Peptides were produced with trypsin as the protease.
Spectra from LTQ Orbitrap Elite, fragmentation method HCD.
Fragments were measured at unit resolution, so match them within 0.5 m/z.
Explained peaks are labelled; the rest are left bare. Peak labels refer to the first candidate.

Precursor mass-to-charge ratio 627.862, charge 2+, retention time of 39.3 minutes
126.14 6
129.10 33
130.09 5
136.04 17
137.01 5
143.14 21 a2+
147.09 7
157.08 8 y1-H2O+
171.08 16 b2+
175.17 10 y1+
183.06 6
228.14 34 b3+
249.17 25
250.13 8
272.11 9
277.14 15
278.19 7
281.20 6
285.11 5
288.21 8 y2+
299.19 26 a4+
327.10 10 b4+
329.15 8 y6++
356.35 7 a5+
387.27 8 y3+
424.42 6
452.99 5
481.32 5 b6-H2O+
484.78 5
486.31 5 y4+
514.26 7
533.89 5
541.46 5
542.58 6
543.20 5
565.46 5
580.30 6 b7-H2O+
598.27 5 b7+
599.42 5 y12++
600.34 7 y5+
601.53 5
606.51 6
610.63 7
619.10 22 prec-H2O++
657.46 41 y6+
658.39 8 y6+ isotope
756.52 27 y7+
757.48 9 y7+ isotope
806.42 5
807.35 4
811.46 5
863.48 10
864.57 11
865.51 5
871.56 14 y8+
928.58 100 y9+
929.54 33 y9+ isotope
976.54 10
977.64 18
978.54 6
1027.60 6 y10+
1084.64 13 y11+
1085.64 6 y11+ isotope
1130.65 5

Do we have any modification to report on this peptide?
No reportable modification.

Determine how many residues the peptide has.
Number of residues: 13.

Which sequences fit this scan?
GLGVGDVGNVVLR
How sure: 0.99
Other contenders: none